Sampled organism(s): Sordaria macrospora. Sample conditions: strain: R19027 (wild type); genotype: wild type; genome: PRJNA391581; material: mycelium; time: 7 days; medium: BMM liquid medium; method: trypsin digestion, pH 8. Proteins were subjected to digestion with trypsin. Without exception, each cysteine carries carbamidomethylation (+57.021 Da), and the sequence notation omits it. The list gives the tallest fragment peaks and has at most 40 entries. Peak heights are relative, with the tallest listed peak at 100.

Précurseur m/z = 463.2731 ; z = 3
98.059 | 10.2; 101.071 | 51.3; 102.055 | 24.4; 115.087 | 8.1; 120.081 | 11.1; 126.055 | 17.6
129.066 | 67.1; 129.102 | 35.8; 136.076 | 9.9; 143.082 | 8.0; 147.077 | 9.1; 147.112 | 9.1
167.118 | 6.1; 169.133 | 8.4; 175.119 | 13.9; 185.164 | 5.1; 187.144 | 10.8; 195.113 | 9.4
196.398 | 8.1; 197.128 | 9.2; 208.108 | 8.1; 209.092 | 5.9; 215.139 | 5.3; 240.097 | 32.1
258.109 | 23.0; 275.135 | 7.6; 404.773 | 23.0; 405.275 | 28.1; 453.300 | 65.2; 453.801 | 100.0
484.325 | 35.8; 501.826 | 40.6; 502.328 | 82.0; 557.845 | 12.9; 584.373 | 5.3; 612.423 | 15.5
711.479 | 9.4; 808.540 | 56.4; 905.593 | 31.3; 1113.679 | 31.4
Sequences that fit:
1) GAEQPPPVKPVLR | 0.99
Modifications: none
Elemental formula: C63H106N18O17
Monoisotopic mass: 1386.7983 Da
Precursor mass error: -0.6 ppm
Share of listed intensity explained: 57%
Bond coverage: 8 of 12
Species: Sordaria macrospora
Neutral mass: 1386.797 Da
What each peak is:
| m/z | ion |
|---|---|
| 101.071 | a2 |
| 102.055 | immonium E |
| 129.066 | b2 |
| 167.118 | int. PP-CO |
| 169.133 | int. PV-CO |
| 175.119 | y1 |
| 195.113 | int. PP |
| 197.128 | int. PV |
| 240.097 | b3-H2O |
| 258.109 | b3 |
| 404.773 | y7^2 |
| 453.300 | y8^2 |
| 484.325 | y4 |
| 501.826 | y9^2 |
| 612.423 | y5 |
| 808.540 | y7 |
| 905.593 | y8 |
| 1113.679 | y10-NH3 |